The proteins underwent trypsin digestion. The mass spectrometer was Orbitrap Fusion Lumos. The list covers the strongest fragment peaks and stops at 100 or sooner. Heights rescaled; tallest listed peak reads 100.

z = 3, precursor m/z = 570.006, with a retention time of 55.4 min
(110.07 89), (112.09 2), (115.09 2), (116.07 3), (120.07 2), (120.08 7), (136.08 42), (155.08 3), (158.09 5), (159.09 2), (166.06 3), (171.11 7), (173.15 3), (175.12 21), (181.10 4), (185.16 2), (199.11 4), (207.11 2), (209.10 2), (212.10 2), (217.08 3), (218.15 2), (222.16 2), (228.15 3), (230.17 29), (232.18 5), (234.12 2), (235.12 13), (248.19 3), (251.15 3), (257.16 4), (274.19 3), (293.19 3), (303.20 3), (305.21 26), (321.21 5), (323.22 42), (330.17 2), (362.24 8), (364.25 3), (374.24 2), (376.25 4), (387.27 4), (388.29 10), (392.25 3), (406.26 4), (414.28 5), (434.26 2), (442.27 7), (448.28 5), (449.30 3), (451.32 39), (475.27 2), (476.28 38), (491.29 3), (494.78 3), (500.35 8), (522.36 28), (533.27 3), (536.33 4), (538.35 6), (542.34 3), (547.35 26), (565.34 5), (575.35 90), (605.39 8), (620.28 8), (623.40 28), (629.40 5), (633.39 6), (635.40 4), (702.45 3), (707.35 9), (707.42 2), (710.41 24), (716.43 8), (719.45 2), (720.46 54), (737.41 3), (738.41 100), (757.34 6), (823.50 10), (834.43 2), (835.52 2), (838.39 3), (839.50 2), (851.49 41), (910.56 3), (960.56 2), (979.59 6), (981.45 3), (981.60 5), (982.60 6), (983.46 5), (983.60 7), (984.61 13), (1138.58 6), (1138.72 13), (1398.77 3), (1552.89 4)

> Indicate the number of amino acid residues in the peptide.
10 residues long.

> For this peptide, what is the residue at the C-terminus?
K (lysine).

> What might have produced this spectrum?
1. [+304.2071]-GNVYIHPTAK[+304.2071] (firm, 99%)

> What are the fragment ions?
110.07  imm H
136.08  imm Y
171.11  int(PT-28)
181.10  int(PT-18)
199.11  int(PT)
235.12  int(HP)
251.15  int(IH)
303.20  y3-18^2
305.21  tag ion
362.24  b1
448.28  a2
451.32  y1
476.28  b2
494.78  b6^2
522.36  y2
547.35  a3
575.35  b3
605.39  y3-18
623.40  y3
702.45  y4-18
710.41  a4
720.46  y4
738.41  b4
823.50  a5
839.50  y5-18
851.49  b5

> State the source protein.
Mannose-1-phosphate guanylyltransferase regulatory subunit alpha (Gmppa, Q922H4), residues 285 to 294.

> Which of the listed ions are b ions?
b1, b2, b3, b4, b5 and b6.